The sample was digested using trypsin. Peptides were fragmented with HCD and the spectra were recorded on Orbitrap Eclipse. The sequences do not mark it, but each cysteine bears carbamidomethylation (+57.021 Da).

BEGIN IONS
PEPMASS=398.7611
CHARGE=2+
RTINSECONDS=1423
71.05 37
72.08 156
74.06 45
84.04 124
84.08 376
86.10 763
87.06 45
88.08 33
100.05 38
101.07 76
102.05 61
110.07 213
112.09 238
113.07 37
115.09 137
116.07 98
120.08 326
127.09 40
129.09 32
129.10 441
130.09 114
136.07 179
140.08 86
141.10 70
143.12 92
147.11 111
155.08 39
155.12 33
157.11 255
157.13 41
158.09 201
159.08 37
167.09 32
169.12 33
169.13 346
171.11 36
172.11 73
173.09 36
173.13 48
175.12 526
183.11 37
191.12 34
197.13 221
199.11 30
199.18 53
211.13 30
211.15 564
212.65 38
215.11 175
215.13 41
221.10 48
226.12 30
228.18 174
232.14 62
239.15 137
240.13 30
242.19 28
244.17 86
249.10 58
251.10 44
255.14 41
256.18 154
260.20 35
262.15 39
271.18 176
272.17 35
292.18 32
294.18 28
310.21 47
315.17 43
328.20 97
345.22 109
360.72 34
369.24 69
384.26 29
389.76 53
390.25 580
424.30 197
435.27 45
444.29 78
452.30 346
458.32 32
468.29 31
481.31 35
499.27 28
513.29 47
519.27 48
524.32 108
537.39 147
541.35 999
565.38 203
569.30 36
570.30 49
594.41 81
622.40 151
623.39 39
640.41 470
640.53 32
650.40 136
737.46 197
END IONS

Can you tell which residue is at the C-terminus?
Arginine (R)

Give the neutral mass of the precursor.
That works out to 795.508 Da: (m/z − 1.00728) × 2.

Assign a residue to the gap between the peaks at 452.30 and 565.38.
The interval measures 113.08 and matches leucine or isoleucine (L/I), residue mass 113.08.

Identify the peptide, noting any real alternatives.
RVPVLGR
Posterior probability: 0.99
Also possible: none close

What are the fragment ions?
175.12 y1
232.14 y2
345.22 y3
444.29 y4
541.35 y5
271.18 y5++
640.41 y6
256.18 b2
452.30 b4
565.38 b5
622.40 b6
157.11 y1-H2O
158.09 y1-NH3
215.11 y2-NH3
328.20 y3-NH3
524.32 y5-NH3
623.39 y6-NH3
239.15 b2-NH3
435.27 b4-NH3
228.18 a2
424.30 a4
537.39 a5
594.41 a6
389.76 precursor-H2O++
390.25 precursor-NH3++
143.12 int LG-CO
169.13 int VP-CO
171.11 int LG
197.13 int VP
310.21 int PVL
72.08 imm. V
86.10 imm. L/I
112.09 imm. R-NH3

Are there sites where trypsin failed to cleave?
The enzyme failed to cut after R1, giving a count of 1.

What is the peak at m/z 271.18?
m/z 271.18 represents y5++, namely the last 5 residues (PVLGR), charge 2+.

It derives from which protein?
Leucine--tRNA ligase, cytoplasmic (Lars1, Q8BMJ2), residues 1129 to 1135.